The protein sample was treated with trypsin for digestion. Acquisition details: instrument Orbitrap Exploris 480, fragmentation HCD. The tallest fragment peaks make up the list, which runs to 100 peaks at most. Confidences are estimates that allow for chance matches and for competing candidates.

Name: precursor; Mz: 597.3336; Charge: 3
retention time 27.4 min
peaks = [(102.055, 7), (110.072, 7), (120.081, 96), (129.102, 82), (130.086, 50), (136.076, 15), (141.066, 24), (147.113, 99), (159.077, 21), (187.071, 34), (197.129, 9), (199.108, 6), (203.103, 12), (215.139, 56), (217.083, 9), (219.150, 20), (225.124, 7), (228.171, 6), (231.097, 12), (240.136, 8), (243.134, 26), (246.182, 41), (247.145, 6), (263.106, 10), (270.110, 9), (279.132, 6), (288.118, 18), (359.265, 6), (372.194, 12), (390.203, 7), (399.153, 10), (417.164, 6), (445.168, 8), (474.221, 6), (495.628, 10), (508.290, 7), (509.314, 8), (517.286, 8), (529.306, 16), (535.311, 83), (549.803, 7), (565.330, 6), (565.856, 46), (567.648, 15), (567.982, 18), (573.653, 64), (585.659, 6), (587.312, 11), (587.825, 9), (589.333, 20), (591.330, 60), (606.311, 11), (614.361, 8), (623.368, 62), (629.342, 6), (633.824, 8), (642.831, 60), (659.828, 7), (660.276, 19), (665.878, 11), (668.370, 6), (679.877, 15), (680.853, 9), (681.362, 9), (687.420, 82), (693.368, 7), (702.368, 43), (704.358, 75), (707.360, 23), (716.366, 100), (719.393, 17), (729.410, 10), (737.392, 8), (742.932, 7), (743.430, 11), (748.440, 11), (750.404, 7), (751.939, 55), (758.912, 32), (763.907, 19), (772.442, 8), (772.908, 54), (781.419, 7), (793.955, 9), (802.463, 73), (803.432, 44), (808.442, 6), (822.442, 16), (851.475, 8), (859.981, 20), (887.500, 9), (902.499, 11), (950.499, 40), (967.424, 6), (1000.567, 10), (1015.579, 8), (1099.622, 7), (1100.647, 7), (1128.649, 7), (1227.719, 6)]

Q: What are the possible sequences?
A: ADTEKDILRGGQFLVK - 0.99

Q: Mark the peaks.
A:
102.06,imm E
120.08,imm F
129.10,y1-H2O
130.09,y1-NH3
147.11,y1
159.08,a2
187.07,b2
203.10,internal TE-CO
217.08,internal DT
228.17,y2-H2O
231.10,internal TE
246.18,y2
270.11,b3-H2O
288.12,b3
359.27,y3
399.15,b4-H2O
417.16,b4
474.22,internal DTEK
509.31,y9^2
535.31,y14^3
565.86,y10^2
573.65,y15^3
591.33,p-H2O^3
614.36,y11-H2O^2
623.37,y11^2
633.82,b12-H2O^2
642.83,b12^2
687.42,y12^2
707.36,b13-H2O^2
716.37,b13^2
742.93,y13-H2O^2
743.43,y13-NH3^2
748.44,y7
751.94,y13^2
763.91,b14-H2O^2
772.91,b14^2
793.96,y14-NH3^2
802.46,y14^2
822.44,b15^2
859.98,y15^2
1227.72,y11-H2O